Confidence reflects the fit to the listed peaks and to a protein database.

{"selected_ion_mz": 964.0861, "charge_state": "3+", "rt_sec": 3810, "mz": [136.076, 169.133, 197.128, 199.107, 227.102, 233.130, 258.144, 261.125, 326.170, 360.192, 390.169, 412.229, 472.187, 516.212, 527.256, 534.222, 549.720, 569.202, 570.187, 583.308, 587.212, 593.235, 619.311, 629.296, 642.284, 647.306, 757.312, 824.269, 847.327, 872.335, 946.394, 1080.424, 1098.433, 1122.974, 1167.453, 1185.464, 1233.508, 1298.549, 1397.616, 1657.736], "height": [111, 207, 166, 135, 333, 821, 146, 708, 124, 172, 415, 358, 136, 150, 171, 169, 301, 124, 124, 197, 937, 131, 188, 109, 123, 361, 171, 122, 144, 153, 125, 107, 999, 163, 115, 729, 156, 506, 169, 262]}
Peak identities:
412.229,y3
527.256,y4
642.284,y5
757.312,y6
872.335,y7
1098.433,y9
549.720,y9²⁺
1185.464,y10
593.235,y10²⁺
1298.549,y11
1397.616,y12
1657.736,y14
261.125,b2
390.169,b3
534.222,b5
647.306,b6
1233.508,b11
258.144,y2-NH3
1080.424,y9-H2O
1167.453,y10-H2O
197.128,b2-CH4SO
326.170,b3-CH4SO
516.212,b5-H2O
583.308,b6-CH4SO
629.296,b6-H2O
233.130,a2
619.311,a6
199.107,int(PE-CO)
227.102,int(PE)
360.192,int(PYV)
472.187,int(PEMN)
587.212,int(PEMND)
136.076,immonium Y
Plausible peptides:
#1 M(+15.99)LESGLPEMNDPYVLSPEDDDDHQK (prob. 99%)
Mods: oxidation on M1; Elemental formula: C121H184N30O48S2; Calculated mass: 2889.2321 Da; Precursor error: +1.5 ppm; Explained intensity: 91%; Bond coverage: 14 of 24; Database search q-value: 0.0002; Species: Homo sapiens; Observed mass: 2889.236 Da

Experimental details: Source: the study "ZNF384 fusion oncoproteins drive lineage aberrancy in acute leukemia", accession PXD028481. Organism(s): Homo sapiens. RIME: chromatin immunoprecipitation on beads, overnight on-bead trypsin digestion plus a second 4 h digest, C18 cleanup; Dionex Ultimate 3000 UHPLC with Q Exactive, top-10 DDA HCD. The protease here was trypsin. Recorded with HCD fragmentation (instrument: Q Exactive).